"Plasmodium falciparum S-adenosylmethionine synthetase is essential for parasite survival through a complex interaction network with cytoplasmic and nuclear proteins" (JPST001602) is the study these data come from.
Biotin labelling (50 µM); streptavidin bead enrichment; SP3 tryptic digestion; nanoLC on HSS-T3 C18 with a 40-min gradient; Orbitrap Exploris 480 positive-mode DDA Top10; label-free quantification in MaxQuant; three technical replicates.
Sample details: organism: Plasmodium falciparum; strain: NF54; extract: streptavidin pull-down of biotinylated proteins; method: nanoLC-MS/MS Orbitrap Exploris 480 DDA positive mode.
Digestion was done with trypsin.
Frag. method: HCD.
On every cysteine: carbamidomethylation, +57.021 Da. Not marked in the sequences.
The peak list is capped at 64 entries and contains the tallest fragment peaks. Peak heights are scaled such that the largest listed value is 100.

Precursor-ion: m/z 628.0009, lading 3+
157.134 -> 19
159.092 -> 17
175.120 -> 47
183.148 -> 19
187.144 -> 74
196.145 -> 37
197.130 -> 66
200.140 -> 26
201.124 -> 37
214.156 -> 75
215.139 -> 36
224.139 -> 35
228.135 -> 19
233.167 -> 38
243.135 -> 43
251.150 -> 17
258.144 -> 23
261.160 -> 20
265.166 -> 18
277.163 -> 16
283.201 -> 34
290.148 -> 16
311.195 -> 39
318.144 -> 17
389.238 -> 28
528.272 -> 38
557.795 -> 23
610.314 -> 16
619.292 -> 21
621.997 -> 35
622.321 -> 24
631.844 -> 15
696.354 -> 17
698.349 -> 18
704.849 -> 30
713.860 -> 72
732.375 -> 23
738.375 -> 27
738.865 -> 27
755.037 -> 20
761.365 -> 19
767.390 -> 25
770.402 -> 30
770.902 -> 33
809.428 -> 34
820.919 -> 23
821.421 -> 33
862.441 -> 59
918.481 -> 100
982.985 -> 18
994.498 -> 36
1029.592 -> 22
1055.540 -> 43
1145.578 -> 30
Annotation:
y3+ 389.238
y5+ 619.292
y6+ 732.375
y8+ 918.481
y9+ 1055.540
y9++ 528.272
y12++ 713.860
y13++ 770.402
y14++ 820.919
y2-H2O+ 258.144
y12-H2O++ 704.849
b2-H2O+ 224.139
b6-H2O+ 696.354
b7-H2O+ 809.428
b13-H2O++ 738.375
b13-NH3++ 738.865
a2+ 214.156
precursor-H2O+++ 621.997
precursor-NH3+++ 622.321
LT-CO internal 187.144
LT-H2O internal 197.130
LT internal 215.139
LE internal 243.135
LH internal 251.150
y13++ 13C 770.902
y14++ 13C 821.421
Possible sequences:
- QLTLEELHSVLDDLEK 0.99
PTMs: none; Chemical formula: C82H136N20O30; Calculated monoisotopic mass: 1880.9731 Da; Precursor error: +4.1 ppm; Bonds covered: 8 of 15; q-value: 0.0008; Order taken from the database: Q1-L2, E5-L7, S9-V10, L14-K16